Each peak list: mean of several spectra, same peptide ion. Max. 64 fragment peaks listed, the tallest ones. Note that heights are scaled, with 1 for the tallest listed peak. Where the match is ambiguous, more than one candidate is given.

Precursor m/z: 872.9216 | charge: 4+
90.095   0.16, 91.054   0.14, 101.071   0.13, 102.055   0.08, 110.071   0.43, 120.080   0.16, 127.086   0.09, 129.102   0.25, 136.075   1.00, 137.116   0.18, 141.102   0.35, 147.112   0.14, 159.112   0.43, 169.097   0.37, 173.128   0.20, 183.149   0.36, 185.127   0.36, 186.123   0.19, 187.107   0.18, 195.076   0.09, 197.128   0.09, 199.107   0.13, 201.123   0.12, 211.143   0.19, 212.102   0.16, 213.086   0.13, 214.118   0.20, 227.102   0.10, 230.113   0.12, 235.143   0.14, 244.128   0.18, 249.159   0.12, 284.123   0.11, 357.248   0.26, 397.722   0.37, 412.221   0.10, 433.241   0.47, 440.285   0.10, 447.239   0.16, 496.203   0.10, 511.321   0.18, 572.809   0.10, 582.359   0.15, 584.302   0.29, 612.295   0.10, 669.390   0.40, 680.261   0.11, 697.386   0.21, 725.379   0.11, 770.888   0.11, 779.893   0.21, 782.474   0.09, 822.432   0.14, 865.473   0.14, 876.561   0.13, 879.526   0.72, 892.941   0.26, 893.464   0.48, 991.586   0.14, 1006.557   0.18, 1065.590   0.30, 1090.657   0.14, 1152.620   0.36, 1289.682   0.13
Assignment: [Biotin]-LGATEMGLIYVNPEGPDHSGEPLSAAAAIR[Biotin]
Assignment confidence: 60%
Next best: FHESFINWMLDYHSSDDKDVIAIDGKIHR, 5%
Explained peaks, taking the likeliest candidate:
Imm-E	102.06
Imm-H	110.07
Imm-Y	136.08

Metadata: The biological material was derived from Escherichia coli. The method of fragmentation was HCD.